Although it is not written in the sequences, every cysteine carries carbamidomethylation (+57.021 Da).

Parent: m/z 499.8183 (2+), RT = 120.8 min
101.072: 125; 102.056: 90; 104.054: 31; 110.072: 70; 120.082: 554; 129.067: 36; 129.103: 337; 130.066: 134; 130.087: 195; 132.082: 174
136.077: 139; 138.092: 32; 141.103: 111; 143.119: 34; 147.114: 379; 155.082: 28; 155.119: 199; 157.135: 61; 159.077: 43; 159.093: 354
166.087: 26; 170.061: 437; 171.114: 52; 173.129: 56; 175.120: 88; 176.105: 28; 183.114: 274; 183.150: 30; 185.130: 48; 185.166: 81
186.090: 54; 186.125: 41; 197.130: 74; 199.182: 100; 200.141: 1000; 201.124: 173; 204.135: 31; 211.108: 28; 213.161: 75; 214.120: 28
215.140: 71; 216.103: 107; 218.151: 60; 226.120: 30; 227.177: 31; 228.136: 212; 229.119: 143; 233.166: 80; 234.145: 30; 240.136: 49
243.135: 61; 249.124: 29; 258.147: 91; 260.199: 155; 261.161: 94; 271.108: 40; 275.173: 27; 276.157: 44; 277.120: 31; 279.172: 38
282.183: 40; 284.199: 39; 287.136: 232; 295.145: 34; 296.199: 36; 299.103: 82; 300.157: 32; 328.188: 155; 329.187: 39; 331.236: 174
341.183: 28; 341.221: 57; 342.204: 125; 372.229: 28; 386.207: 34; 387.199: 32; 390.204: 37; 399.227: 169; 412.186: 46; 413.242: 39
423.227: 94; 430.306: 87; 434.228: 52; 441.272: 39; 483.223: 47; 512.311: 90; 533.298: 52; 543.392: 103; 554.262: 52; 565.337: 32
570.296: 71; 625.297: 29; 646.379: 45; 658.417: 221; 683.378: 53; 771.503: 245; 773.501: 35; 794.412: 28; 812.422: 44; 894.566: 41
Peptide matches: {"NLIDLVALK": "99%"}
Modifications: none | Elemental formula: C46H83N11O13 | Calculated monoisotopic mass: 997.6172 Da | Precursor error: +4.9 ppm | Bonds covered: 7 of 8 | From protein: FAS1 domain-containing protein CaO19.3004 (CAALFM_C103120WA, Q5AI48) | Position in protein: 144-152 | Protein's organism: Candida albicans | Neutral mass: 997.622 Da | Order taken from the database: N1-L2
Labelled peaks: y1-H2O (129.103), y1-NH3 (130.087), y1 (147.114), a2 (200.141), b2-NH3 (211.108), b2 (228.136), y2 (260.199), int LVA (284.199), int DLV (328.188), y3 (331.236), b3 (341.221), int LID (342.204), int DLVA (399.227), y4 (430.306), int IDLV (441.272), y5 (543.392), y6 (658.417), y7 (771.503)
Looks chimeric with: WELFFEK [z=2] - y2 (276.157), y3 (423.227), y4 (570.296), y5 (683.378), y6 (812.422)

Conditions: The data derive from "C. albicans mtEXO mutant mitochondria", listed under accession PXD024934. Taxonomy: Candida albicans. Experimental condition: material: isolated mitochondria; extract: FASP trypsin digest. Digestion enzyme: trypsin. MS instrument: LTQ Orbitrap Elite | fragmentation: HCD.